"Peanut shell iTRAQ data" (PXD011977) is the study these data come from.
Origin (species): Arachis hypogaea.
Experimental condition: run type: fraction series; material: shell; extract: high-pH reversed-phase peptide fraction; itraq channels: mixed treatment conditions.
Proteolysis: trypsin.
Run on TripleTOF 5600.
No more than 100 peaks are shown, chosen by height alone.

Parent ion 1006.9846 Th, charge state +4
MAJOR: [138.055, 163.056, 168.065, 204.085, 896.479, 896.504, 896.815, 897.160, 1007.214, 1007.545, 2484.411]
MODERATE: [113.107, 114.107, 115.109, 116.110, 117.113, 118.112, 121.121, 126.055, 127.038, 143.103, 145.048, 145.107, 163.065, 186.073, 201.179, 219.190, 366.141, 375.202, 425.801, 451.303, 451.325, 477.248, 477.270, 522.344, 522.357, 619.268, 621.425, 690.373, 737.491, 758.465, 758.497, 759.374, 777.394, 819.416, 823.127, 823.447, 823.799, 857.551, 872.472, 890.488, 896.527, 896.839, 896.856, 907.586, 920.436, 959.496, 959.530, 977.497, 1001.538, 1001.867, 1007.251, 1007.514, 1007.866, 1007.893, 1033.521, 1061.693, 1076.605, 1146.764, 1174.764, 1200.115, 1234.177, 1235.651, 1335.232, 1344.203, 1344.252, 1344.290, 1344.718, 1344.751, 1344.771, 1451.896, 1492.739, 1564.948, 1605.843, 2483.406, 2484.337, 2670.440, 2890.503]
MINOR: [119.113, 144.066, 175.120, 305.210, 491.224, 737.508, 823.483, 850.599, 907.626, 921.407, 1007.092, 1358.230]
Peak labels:
113.11	reporter
114.11	reporter
115.11	reporter
116.11	reporter
117.11	reporter
118.11	reporter
119.11	reporter
121.12	reporter
138.06	HexNAc fragment
144.07	HexNAc fragment
168.07	HexNAc-2H2O
175.12	y1
186.07	HexNAc-H2O
204.09	HexNAc
366.14	HexHexNAc
375.20	y3
425.80	b2^2
522.34	b5-H2O^2
619.27	y5
850.60	b2
896.50	Y1^3
896.84	Y1^3 13C
907.63	b3
920.44	y8
1033.52	y9
1061.69	b5
1174.76	b6
1344.25	Y1^2
1344.75	Y1^2 13C
1451.90	b8
1564.95	b9
2484.41	Y0
2890.50	Y2
Likeliest peptide: [iTRAQ8plex]-K[iTRAQ8plex]IGPGIYN[Glycan:HexNAc2Hex7]ITTVEDAER (probable, 90%)
Modifications: an iTRAQ 8-plex tag on the N-terminus, an iTRAQ 8-plex tag on K1 and an N-glycan of composition HexNAc2Hex7 on N8
Mass error: -0.9 ppm
Share of listed intensity explained: 39%